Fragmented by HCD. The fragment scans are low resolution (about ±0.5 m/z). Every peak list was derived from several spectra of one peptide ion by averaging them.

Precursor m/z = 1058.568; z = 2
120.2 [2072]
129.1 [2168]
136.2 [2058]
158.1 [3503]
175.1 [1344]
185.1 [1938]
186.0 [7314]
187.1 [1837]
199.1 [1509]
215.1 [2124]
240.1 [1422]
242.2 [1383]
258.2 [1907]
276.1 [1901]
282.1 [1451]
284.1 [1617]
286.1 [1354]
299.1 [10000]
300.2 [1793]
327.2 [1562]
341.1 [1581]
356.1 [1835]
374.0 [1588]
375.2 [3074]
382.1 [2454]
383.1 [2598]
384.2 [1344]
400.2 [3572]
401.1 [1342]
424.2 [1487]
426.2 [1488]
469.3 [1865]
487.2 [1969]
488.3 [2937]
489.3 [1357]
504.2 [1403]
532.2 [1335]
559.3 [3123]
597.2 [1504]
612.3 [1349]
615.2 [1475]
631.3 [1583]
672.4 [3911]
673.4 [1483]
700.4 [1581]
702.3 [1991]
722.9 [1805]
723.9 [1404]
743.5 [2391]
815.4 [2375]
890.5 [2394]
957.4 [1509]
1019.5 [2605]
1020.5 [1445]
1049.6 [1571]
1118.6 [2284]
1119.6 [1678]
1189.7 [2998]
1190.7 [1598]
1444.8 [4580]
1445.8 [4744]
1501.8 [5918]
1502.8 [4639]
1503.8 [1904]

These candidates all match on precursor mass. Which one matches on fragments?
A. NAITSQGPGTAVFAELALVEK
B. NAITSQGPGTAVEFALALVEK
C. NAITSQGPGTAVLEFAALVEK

B, which is NAITSQGPGTAVEFALALVEK. Compare the matched b and y ions: 17 for A, 19 for B and 17 for C.

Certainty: near certain
Annotated peaks:
276.1,y2
375.2,y3
488.3,y4
559.3,y5
672.4,y6
743.5,y7
890.5,y8
1019.5,y9
1118.6,y10
1189.7,y11
1444.8,y14
722.9,y14++
1501.8,y15
815.4,y16++
186.0,b2
299.1,b3
400.2,b4
487.2,b5
615.2,b6
129.1,y1-H2O
258.2,y2-H2O
282.1,b3-NH3
382.1,b4-H2O
383.1,b4-NH3
469.3,b5-H2O
597.2,b6-H2O
158.1,a2
1049.6,p-H2O++
401.1,b4 13C
673.4,y6 13C
1020.5,y9 13C
1119.6,y10 13C
1190.7,y11 13C
1445.8,y14 13C
1502.8,y15 13C